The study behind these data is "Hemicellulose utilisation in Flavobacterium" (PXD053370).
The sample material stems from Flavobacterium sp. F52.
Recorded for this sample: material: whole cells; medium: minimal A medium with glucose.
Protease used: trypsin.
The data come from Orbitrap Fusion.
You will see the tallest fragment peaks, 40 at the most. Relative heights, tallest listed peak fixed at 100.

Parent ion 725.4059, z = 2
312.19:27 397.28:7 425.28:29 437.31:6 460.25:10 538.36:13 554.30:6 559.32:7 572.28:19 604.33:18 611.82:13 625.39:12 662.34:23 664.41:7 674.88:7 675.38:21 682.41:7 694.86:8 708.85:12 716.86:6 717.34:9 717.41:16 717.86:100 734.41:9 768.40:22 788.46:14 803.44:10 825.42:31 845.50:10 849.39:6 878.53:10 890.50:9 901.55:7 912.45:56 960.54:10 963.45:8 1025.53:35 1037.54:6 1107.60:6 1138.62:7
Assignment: TPLIISGPVPQGDR
Confidence in the match: 0.99
Also possible: nothing close
Monoisotopic mass: 1448.7987 Da | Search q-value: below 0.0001 | From protein: Protein translocase subunit SecA (secA, A0A444W406) | Measured neutral mass: 1448.797 Da | Stretches of unproven order: P2-L3, P8-V9, P10-R14
Annotation: 572.28 y5, 768.40 y7 +PV, 825.42 y8 +G, 912.45 y9 +S, 1025.53 y10 +I, 1138.62 y11 +I, 674.88 y13 2+ +PL, 312.19 b3 +TPL, 425.28 b4 +I, 538.36 b5 +I, 625.39 b6 +S, 682.41 b7 +G, 878.53 b9 +PV, 664.41 b7-H2O, 397.28 a4, 437.31 PLII internal